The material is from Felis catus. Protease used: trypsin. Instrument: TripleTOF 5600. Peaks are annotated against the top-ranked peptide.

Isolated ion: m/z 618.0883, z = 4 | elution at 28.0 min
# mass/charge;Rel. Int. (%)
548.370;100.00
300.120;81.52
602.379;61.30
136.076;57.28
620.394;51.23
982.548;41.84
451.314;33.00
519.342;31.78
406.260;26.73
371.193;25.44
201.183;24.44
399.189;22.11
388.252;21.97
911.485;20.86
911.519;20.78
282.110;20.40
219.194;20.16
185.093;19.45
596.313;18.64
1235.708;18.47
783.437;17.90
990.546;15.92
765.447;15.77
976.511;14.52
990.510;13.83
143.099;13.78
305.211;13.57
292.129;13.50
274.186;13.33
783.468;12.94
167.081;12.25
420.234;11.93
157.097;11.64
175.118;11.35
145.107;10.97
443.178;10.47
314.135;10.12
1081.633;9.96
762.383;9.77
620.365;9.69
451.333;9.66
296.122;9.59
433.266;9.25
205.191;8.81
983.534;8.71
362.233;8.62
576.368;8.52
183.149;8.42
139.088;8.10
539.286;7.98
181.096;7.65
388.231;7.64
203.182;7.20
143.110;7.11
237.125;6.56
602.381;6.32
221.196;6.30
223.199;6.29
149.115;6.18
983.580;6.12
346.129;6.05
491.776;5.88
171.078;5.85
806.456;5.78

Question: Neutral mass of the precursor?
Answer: Neutral mass = 4 × (m/z − 1.00728) = 2468.324 Da.

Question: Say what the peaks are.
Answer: 136.076 = Y immonium; 282.110 = PSD-H2O internal; 296.122 = PSE-H2O internal; 300.120 = PSD internal; 305.211 = intact tag; 314.135 = PSE internal; 399.189 = VPSD internal; 406.260 = b1; 443.178 = PSEE internal; 451.314 = y1; 519.342 = b2; 548.370 = y2; 602.381 = b3-H2O; 620.394 = b3; 765.447 = b4-H2O; 783.468 = b4; 806.456 = y4; 911.519 = b5; 982.548 = b6; 990.546 = y6; 1081.633 = b7

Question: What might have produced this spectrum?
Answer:
  (+304.21)-TITYQAVPSDVPSEEPK(+304.21) (prob. 99%)

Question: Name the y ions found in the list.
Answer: y1, y2, y4 and y6.

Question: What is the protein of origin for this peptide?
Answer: Eukaryotic translation initiation factor 2A (EIF2A, A0ABI7WQC4), residues 433 to 449.